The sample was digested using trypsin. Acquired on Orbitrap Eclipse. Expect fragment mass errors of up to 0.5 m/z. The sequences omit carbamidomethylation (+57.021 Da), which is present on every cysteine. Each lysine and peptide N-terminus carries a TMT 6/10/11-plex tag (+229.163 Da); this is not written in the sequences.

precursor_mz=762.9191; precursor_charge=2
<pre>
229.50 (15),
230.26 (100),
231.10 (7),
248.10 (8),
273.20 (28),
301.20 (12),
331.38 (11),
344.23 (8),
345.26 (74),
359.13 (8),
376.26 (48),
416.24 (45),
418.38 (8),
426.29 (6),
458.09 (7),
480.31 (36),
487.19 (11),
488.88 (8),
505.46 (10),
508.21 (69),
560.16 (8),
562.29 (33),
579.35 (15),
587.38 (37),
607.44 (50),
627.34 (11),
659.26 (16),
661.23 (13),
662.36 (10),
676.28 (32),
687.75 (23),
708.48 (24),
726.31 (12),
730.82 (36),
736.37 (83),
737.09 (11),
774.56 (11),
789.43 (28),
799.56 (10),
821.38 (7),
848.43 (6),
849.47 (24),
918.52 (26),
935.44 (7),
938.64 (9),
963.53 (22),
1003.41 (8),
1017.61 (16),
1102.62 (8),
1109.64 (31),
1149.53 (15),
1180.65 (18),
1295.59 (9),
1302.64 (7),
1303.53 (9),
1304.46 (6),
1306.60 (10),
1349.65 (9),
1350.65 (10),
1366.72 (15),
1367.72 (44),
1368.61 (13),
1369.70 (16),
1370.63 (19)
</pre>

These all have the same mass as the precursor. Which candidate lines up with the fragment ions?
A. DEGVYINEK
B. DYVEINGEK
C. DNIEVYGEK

Select B (DYVEINGEK). The counts of b and y ions that match are 5 for A, 15 for B and 7 for C.

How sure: confident, 99%
Fragment assignments: 345.26: b1, 359.13: y1-NH3, 376.26: y1, 480.31: a2, 505.46: y2, 508.21: b2, 562.29: y3, 579.35: a3, 607.44: b3, 676.28: y4, 736.37: b4, 789.43: y5, 821.38: a5, 849.47: b5, 918.52: y6, 935.44: a6, 963.53: b6, 1003.41: b7-NH3, 1017.61: y7, 1149.53: b8, 1180.65: y8